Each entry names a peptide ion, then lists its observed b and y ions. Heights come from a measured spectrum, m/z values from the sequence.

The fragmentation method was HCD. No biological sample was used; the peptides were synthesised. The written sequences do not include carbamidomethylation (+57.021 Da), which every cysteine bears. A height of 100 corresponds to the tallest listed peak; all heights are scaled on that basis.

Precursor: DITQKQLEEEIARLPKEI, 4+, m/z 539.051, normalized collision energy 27
mz=132.102 int=2 = y1
mz=229.118 int=12 = b2
mz=330.166 int=2 = b3
mz=357.693 int=1 = b6(2+)
mz=470.303 int=1 = y8(2+)
mz=486.292 int=2 = y4
mz=565.993 int=5 = y14(3+)
mz=599.346 int=12 = y10(2+)
mz=608.679 int=4 = y15(3+)
mz=642.362 int=100 = y16(3+)
mz=663.867 int=10 = y11(2+)
mz=714.378 int=3 = b6
mz=720.409 int=6 = y12(2+)
mz=784.438 int=3 = y13(2+)
mz=848.486 int=6 = y14(2+)

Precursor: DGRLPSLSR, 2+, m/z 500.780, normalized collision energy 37
mz=173.056 int=6 = b2
mz=175.119 int=30 = y1
mz=262.151 int=3 = y2
mz=270.150 int=1 = b5(2+)
mz=280.164 int=11 = y5(2+)
mz=329.157 int=16 = b3
mz=336.706 int=1 = y6(2+)
mz=375.235 int=3 = y3
mz=414.756 int=2 = y7(2+)
mz=442.241 int=6 = b4
mz=443.267 int=100 = y8(2+)
mz=462.267 int=6 = y4
mz=559.320 int=68 = y5
mz=626.326 int=11 = b6
mz=672.404 int=25 = y6
mz=739.410 int=9 = b7
mz=826.442 int=5 = b8

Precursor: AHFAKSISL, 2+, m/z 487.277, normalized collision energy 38
mz=110.071 int=24 = immonium H
mz=132.102 int=18 = y1
mz=209.103 int=100 = b2
mz=219.134 int=28 = y2
mz=321.672 int=2 = b6(2+)
mz=356.172 int=37 = b3
mz=427.209 int=12 = b4
mz=451.758 int=4 = y8(2+)
mz=555.304 int=2 = b5
mz=618.382 int=3 = y6
mz=642.336 int=5 = b6
mz=765.451 int=2 = y7

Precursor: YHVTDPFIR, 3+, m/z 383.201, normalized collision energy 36
mz=175.119 int=50 = y1
mz=266.666 int=7 = y4(2+)
mz=288.203 int=54 = y2
mz=301.130 int=100 = b2
mz=400.198 int=22 = b3
mz=435.271 int=51 = y3
mz=501.246 int=6 = b4
mz=532.324 int=23 = y4
mz=616.273 int=9 = b5

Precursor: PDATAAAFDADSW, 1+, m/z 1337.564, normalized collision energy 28
mz=205.097 int=4 = y1
mz=213.087 int=15 = b2
mz=284.124 int=55 = b3
mz=292.129 int=7 = y2
mz=385.172 int=41 = b4
mz=407.156 int=3 = y3
mz=456.209 int=49 = b5
mz=478.193 int=5 = y4
mz=527.246 int=100 = b6
mz=593.220 int=6 = y5
mz=598.283 int=95 = b7
mz=740.289 int=12 = y6
mz=745.352 int=37 = b8
mz=811.326 int=12 = y7
mz=860.378 int=55 = b9
mz=882.363 int=11 = y8
mz=931.416 int=17 = b10
mz=953.400 int=5 = y9
mz=1046.443 int=39 = b11
mz=1054.448 int=2 = y10
mz=1125.485 int=2 = y11
mz=1133.475 int=14 = b12

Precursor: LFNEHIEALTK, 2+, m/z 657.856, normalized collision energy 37
mz=147.113 int=76 = y1
mz=248.160 int=100 = y2
mz=261.160 int=42 = b2
mz=361.245 int=19 = y3
mz=375.203 int=16 = b3
mz=377.698 int=1 = b6(2+)
mz=406.237 int=25 = y7(2+)
mz=432.282 int=33 = y4
mz=442.219 int=2 = b7(2+)
mz=470.759 int=5 = y8(2+)
mz=477.738 int=2 = b8(2+)
mz=504.245 int=10 = b4
mz=527.780 int=18 = y9(2+)
mz=561.324 int=50 = y5
mz=601.314 int=21 = y10(2+)
mz=641.304 int=60 = b5
mz=674.408 int=45 = y6
mz=754.388 int=27 = b6
mz=811.467 int=42 = y7
mz=883.431 int=31 = b7
mz=940.510 int=15 = y8
mz=954.468 int=50 = b8
mz=1054.553 int=24 = y9
mz=1067.552 int=6 = b9
mz=1201.621 int=5 = y10

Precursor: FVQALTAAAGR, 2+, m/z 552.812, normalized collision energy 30
mz=175.119 int=3 = y1
mz=232.140 int=7 = y2
mz=247.144 int=34 = b2
mz=273.653 int=4 = y6(2+)
mz=303.178 int=11 = y3
mz=330.195 int=2 = y7(2+)
mz=374.215 int=28 = y4
mz=375.203 int=41 = b3
mz=429.743 int=9 = y9(2+)
mz=445.252 int=42 = y5
mz=446.240 int=27 = b4
mz=479.277 int=3 = y10(2+)
mz=546.299 int=100 = y6
mz=559.324 int=4 = b5
mz=659.383 int=64 = y7
mz=730.421 int=84 = y8
mz=731.409 int=24 = b7
mz=858.479 int=77 = y9
mz=957.548 int=2 = y10